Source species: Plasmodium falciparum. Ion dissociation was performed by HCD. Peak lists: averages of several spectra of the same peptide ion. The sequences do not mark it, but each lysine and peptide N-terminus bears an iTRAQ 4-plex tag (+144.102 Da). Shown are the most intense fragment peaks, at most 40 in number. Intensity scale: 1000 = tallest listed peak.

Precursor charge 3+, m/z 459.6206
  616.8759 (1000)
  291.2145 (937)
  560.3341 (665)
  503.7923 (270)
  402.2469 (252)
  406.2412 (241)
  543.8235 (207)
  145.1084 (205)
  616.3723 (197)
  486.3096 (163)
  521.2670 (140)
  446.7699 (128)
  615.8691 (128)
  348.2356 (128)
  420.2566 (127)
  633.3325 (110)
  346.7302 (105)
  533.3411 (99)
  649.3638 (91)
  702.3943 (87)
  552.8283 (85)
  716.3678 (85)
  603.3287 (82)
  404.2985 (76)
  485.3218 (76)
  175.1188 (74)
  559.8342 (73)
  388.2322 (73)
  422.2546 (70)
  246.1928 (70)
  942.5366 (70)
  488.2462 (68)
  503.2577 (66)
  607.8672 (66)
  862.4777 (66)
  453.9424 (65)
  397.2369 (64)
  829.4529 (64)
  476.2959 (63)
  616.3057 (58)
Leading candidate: IINVKDDK
Estimated probability: 99%
PTMs: only the fixed ones; Monoisotopic mass: 1375.8400 Da
Peak labels:
  616.8759 (1000) [unassigned]
  291.2145 (937) [y(1)]
  560.3341 (665) [y(7)(2+)]
  503.7923 (270) [y(6)(2+)]
  402.2469 (252) [unassigned]
  406.2412 (241) [y(2)]
  543.8235 (207) [b(7)(2+)]
  145.1084 (205) [tag ion]
  616.3723 (197) [unassigned]
  486.3096 (163) [b(6)(2+)]
  521.2670 (140) [y(3)]
  446.7699 (128) [y(5)(2+)]
  615.8691 (128) [unassigned]
  348.2356 (128) [unassigned]
  420.2566 (127) [unassigned]
  633.3325 (110) [unassigned]
  346.7302 (105) [unassigned]
  533.3411 (99) [unassigned]
  649.3638 (91) [unassigned]
  702.3943 (87) [unassigned]
  552.8283 (85) [unassigned]
  716.3678 (85) [unassigned]
  603.3287 (82) [unassigned]
  404.2985 (76) [unassigned]
  485.3218 (76) [b(3)]
  175.1188 (74) [unassigned]
  559.8342 (73) [unassigned]
  388.2322 (73) [y(2)-H2O]
  422.2546 (70) [unassigned]
  246.1928 (70) [unassigned]
  942.5366 (70) [unassigned]
  488.2462 (68) [unassigned]
  503.2577 (66) [y(3)-H2O]
  607.8672 (66) [unassigned]
  862.4777 (66) [unassigned]
  453.9424 (65) [precursor-NH3(3+)]
  397.2369 (64) [y(4)(2+)]
  829.4529 (64) [unassigned]
  476.2959 (63) [unassigned]
  616.3057 (58) [unassigned]